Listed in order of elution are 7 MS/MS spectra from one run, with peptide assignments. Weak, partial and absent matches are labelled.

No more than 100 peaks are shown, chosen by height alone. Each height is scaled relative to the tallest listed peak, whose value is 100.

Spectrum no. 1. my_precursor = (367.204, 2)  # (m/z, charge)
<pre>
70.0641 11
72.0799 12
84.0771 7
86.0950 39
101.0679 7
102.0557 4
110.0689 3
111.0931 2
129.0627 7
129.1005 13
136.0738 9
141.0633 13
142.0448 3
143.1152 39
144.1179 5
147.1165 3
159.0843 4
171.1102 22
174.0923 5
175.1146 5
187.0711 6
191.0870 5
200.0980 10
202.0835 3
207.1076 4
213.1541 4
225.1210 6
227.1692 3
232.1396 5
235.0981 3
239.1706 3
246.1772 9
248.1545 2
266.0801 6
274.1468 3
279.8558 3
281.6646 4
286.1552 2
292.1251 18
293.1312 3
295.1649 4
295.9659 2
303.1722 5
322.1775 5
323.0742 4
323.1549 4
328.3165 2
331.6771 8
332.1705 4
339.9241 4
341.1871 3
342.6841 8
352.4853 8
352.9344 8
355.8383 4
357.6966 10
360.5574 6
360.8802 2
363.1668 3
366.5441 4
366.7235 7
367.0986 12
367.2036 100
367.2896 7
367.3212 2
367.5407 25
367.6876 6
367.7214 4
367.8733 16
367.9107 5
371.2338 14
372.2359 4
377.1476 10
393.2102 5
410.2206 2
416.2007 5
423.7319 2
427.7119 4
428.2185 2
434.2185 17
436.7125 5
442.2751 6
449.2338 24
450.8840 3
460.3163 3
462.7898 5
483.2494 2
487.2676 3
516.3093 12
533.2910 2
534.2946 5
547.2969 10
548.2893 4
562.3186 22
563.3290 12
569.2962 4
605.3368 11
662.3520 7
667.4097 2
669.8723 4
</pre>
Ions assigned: none made
Candidates: no peptide assigned
Measured neutral mass: 732.393 Da

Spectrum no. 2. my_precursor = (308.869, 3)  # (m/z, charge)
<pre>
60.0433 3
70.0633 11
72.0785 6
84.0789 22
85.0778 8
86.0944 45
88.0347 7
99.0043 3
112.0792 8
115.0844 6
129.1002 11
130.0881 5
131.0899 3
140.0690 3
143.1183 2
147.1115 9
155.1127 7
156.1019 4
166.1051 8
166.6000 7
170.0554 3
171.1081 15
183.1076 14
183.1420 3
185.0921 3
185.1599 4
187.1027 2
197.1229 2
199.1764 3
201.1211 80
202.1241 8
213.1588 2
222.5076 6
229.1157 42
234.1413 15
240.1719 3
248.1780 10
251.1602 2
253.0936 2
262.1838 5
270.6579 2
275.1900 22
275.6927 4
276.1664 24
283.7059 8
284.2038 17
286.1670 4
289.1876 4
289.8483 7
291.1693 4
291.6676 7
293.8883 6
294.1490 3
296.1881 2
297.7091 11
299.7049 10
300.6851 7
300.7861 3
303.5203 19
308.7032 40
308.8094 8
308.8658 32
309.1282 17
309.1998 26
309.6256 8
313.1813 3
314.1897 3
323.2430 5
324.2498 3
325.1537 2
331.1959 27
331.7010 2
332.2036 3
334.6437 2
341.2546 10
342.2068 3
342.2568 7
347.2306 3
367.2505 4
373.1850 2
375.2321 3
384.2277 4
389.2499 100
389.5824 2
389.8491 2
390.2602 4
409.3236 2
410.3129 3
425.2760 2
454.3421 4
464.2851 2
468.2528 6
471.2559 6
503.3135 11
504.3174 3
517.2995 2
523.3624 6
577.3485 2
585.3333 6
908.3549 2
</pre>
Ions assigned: none made
Candidates: no confident match
Measured neutral mass: 923.585 Da

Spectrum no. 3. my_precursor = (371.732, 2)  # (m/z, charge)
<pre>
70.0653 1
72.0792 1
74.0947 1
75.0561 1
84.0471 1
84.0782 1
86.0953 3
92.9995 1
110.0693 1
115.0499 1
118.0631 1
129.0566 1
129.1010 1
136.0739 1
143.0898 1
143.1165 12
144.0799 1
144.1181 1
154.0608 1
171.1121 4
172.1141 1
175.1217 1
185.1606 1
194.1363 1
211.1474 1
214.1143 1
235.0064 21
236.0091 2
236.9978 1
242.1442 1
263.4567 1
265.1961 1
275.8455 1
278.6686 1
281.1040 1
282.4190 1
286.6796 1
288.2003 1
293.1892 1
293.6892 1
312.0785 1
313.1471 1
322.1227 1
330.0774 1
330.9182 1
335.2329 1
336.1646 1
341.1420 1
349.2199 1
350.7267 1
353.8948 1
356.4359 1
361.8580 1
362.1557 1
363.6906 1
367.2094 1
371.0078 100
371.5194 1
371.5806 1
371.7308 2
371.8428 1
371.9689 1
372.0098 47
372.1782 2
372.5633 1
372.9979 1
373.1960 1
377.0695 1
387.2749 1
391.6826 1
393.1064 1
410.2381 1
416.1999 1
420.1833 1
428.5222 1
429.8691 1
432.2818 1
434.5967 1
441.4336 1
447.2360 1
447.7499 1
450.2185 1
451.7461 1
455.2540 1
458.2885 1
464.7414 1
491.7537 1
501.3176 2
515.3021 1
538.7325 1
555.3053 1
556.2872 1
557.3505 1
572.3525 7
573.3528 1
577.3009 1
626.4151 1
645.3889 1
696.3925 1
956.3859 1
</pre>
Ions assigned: y1 (175.12), y3 (387.27), y4 (501.32), y5 (572.35), y5 2+ (286.68), b2 (171.11), a2 (143.12), precursor 2+ (371.73), immonium V (72.08), immonium L/I (86.10), a2 isotope (144.12), b2 isotope (172.11), y5 isotope (573.35)
Candidates:
* VAANLVR (confidence 45%)
* another sequence or form (confidence 55%)
Measured neutral mass: 741.449 Da

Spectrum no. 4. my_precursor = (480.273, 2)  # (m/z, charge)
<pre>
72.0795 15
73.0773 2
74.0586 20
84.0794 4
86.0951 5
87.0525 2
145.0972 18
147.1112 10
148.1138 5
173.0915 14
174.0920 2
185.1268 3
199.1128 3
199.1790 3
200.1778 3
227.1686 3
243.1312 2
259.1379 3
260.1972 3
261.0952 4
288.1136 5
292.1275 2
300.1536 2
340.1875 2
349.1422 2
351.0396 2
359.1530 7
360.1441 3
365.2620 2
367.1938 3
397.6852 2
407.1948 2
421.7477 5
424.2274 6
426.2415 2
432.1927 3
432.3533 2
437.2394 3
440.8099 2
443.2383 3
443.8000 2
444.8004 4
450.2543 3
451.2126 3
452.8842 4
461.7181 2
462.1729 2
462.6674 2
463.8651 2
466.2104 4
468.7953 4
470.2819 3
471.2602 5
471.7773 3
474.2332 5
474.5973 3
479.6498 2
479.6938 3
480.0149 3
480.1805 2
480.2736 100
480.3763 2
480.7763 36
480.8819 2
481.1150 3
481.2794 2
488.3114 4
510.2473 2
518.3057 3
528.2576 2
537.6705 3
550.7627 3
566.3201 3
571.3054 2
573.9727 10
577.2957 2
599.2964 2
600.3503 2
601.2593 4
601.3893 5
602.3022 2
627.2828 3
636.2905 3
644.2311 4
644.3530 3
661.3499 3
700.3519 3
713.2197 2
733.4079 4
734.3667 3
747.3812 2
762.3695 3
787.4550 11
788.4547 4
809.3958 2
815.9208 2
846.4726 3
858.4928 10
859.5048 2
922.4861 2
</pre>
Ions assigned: none made
Candidates: none found
Measured neutral mass: 958.531 Da

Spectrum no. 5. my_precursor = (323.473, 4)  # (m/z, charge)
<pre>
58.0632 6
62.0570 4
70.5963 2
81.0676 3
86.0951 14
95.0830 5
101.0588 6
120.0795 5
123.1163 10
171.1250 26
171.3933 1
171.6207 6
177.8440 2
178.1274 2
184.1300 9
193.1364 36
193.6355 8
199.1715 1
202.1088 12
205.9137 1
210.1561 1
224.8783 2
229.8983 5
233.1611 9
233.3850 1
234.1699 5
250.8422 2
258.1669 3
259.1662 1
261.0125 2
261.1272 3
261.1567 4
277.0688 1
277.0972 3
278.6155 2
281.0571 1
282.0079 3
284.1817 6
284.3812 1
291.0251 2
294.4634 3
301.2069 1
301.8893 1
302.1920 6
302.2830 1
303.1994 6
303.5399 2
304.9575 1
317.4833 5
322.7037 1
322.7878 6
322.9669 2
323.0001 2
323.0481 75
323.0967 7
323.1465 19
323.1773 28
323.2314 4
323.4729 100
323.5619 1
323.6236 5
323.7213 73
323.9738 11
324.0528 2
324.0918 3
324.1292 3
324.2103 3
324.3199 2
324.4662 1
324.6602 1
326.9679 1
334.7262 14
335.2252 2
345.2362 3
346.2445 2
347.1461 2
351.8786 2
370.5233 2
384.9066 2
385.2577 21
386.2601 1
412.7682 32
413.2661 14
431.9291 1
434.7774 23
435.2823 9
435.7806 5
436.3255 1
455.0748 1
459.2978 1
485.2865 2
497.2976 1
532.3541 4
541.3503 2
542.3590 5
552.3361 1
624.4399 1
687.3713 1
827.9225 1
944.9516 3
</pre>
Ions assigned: none made
Candidates: unknown
Measured neutral mass: 1289.863 Da

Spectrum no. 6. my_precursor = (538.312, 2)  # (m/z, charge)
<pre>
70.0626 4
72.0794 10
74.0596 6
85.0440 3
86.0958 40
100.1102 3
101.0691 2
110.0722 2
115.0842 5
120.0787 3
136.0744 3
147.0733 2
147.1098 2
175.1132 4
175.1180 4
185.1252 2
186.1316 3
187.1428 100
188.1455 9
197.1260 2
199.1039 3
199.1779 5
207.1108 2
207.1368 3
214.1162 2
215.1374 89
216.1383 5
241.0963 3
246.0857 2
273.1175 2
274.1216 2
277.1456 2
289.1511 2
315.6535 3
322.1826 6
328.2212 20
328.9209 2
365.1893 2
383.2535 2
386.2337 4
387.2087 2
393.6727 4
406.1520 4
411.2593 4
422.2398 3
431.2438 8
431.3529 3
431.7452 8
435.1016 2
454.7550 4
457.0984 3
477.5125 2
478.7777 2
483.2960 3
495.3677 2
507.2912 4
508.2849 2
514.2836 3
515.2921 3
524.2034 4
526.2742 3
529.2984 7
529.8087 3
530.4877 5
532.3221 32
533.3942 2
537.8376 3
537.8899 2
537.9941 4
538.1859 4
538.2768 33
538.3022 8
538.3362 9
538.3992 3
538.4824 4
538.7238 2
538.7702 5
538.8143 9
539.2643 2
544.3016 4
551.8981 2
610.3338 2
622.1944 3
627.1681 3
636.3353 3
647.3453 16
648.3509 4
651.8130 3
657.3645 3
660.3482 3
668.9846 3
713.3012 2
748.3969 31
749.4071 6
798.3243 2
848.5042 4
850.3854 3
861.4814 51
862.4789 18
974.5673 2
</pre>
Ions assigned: none made
Candidates: no reliable match
Measured neutral mass: 1074.609 Da

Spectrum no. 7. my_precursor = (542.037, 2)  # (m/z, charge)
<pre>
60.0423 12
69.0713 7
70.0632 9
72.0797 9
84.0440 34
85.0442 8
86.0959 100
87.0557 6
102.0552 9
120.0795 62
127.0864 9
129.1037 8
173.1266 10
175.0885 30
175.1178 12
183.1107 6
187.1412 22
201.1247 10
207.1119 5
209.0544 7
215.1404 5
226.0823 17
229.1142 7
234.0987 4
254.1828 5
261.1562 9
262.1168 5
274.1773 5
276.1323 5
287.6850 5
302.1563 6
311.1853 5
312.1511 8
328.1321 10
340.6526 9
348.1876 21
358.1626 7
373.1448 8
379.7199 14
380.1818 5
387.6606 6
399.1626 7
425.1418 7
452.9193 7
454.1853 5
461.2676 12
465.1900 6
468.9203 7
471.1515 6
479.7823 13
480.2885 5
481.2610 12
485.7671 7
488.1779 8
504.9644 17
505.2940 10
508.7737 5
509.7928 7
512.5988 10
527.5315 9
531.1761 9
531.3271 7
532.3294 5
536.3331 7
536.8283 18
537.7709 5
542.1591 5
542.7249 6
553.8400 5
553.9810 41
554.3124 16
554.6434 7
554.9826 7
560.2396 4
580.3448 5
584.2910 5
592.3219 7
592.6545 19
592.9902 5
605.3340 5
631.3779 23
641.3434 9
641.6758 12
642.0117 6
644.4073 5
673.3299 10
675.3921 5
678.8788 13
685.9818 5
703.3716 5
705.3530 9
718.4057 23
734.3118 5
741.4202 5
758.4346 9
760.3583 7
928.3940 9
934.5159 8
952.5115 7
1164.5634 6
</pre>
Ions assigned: none made
Candidates: unidentified
Measured neutral mass: 1082.059 Da

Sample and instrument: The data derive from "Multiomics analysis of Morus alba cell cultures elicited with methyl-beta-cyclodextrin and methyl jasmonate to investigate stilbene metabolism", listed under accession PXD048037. This sample is of Morus alba origin. The digest was prepared with trypsin. MS2 spectra: CID, acquired on 6550 iFunnel Q-TOF LC/MS.